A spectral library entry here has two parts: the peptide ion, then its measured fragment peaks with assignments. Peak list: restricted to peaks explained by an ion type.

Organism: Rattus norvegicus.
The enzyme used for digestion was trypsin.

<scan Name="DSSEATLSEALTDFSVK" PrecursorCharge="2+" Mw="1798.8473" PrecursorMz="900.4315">
<productMz>102.06 120.08 129.10 130.09 147.11 173.09 175.07 185.06 199.07 201.09 201.12 203.07 217.08 246.18 270.11 272.09 288.12 333.21 401.13 401.20 480.28 573.21 595.31 696.35 880.47 1009.52 1096.55 1209.63 1310.68</productMz>
<RelativeIntensity>26 100 52 39 84 33 47 30 50 37 25 42 83 27 36 61 82 49 29 33 76 32 30 62 34 32 88 40 25</RelativeIntensity>
<ann>"immonium E" "immonium F" "y1-H2O" "y1-NH3" "y1" "internal-AT" "a2" "b2-H2O" "internal-SE-H2O" "internal-EA" "internal-LS" "b2" "internal-SE" "y2" "internal-SEA-H2O" "b3-H2O" "internal-SEA" "y3" "b4-H2O" "internal-LSEA" "y4" "b6-H2O" "y5" "y6" "y8" "y9" "y10" "y11" "y12"</ann>
</scan>
Posterior probability: 99%

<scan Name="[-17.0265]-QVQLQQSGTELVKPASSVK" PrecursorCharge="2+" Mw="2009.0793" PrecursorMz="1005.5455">
<productMz>101.07 129.10 130.09 147.11 169.10 183.11 211.11 228.13 242.15 256.13 257.12 311.17 333.21 339.17 343.16 370.21 420.24 424.25 442.23 452.25 570.32 580.31 588.33 708.37 716.43 795.40 815.50 928.58 1215.69 1302.72 1413.75 1430.78</productMz>
<RelativeIntensity>27 10 6 10 3 7 11 4 8 5 5 5 4 100 4 6 6 7 4 19 7 4 44 3 18 3 5 5 6 9 4 4</RelativeIntensity>
<ann>"immonium Q" "y1-H2O" "y1-NH3" "y1" "internal-PA" "a2" "b2" "internal-VQ" "internal-QL" "internal-PAS" "internal-QQ" "a3" "y3" "b3" "internal-PASS" "internal-QLQ" "y4" "a4" "internal-PASSV" "b4" "y6-H2O" "b5" "y6" "b6" "y7" "b7" "y8" "y9" "y12" "y13" "y14-NH3" "y14"</ann>
</scan>
Posterior probability: 99%